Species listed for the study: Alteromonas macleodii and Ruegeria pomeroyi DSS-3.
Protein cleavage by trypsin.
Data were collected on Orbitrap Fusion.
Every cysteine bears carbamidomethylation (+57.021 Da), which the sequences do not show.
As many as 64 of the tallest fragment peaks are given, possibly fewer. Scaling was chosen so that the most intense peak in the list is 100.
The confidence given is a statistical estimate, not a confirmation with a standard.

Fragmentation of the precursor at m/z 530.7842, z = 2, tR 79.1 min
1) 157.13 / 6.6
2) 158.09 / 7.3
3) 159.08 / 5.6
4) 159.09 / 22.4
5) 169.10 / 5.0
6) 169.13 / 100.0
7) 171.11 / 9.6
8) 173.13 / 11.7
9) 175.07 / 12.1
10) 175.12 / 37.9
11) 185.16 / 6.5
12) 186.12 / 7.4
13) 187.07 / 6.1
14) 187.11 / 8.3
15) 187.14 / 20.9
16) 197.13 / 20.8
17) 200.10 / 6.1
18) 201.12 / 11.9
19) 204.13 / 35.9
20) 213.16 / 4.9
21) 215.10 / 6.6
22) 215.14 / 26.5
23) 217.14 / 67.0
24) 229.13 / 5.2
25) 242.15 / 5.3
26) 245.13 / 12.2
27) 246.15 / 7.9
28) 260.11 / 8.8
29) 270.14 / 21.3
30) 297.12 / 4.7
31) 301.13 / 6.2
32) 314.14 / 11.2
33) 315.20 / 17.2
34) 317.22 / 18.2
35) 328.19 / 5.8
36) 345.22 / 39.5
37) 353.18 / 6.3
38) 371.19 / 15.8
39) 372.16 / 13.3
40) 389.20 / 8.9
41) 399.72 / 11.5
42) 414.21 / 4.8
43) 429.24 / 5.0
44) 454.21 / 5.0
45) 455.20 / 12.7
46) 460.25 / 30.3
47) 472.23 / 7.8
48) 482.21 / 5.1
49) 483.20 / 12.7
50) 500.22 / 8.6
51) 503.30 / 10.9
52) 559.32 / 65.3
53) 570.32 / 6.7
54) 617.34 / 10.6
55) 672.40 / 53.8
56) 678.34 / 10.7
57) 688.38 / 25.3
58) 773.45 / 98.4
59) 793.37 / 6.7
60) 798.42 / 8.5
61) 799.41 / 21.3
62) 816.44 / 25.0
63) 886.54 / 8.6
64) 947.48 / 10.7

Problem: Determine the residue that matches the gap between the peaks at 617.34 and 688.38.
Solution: The two peaks differ by 71.04; this matches alanine (A), residue mass 71.04.

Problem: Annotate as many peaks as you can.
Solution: y2 +GK = 204.13, y3 +I = 317.22, y4 +W = 503.30, y5 +N = 617.34, y6 +A = 688.38, y7 +Q = 816.44, y8 +M = 947.48, b2 +LM = 245.13, y2-H2O = 186.12, y2-NH3 = 187.11, y7-NH3 = 799.41, a2 = 217.14, internal QAN = 314.14, internal NWI = 414.21, internal QANW = 500.22, immonium W = 159.09

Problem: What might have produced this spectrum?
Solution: LMQANWIGK
Probability: 99%

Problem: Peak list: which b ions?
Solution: b2.

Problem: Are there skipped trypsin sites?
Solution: Missed sites: 0.

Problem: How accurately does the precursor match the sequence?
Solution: The calculated m/z comes out at 530.7840, for an error of +0.3 ppm.